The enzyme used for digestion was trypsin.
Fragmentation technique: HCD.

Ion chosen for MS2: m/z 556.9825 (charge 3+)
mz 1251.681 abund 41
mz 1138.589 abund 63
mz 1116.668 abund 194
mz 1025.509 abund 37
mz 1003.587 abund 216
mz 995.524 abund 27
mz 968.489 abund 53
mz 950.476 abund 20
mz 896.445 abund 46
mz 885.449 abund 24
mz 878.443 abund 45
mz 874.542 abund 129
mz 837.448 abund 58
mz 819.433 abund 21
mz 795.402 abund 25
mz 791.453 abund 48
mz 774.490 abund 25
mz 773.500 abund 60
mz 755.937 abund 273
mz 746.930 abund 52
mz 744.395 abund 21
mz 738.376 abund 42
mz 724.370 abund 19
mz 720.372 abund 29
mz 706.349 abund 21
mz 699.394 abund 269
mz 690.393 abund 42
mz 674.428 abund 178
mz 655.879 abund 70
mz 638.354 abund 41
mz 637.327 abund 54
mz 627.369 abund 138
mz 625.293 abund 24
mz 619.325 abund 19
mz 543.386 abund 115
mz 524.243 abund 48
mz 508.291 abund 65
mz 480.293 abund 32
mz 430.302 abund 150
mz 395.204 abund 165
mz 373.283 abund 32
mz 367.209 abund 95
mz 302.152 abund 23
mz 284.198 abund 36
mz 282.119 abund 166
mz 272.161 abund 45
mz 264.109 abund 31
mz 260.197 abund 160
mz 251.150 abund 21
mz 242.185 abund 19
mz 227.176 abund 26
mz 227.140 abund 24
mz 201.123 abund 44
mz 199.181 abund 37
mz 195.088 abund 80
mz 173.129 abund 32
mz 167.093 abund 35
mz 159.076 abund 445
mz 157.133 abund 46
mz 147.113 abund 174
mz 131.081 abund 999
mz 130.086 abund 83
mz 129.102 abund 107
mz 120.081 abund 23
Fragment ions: 147.113 -> y1 +K, 260.197 -> y2 +L, 373.283 -> y3 +L, 430.302 -> y4 +G, 543.386 -> y5 +L, 674.428 -> y6 +M, 773.500 -> y7 +V, 874.542 -> y8 +T, 1003.587 -> y9 +E, 1116.668 -> y10 +L, 627.369 -> y11^2 +H, 655.879 -> y12^2 +G, 699.394 -> y13^2 +S, 755.937 -> y14^2 +L, 791.453 -> y15^2 +A, 159.076 -> b2 +SA, 272.161 -> b3 +L, 795.402 -> b8, 896.445 -> b9 +T, 995.524 -> b10 +V, 129.102 -> y1-18, 130.086 -> y1-17, 242.185 -> y2-18, 690.393 -> y13-18^2, 746.930 -> y14-18^2, 878.443 -> b9-18, 131.081 -> a2, 167.093 -> int(GH-28), 173.129 -> int(LS-28), 195.088 -> int(GH), 199.181 -> int(LL-28), 201.123 -> int(LS), 227.176 -> int(LL), 251.150 -> int(HL), 264.109 -> int(SGH-18), 282.119 -> int(SGH), 284.198 -> int(LGL), 302.152 -> int(MLG), 395.204 -> int(LSGH)
First choice: SALSGHLETVMLGLLK (confidence 99%)
PTMs: none
Molecular formula: C74H129N19O22S
Theoretical neutral mass: 1667.9280 Da
Cleavages seen: 15 of 15
Neutral mass: 1667.926 Da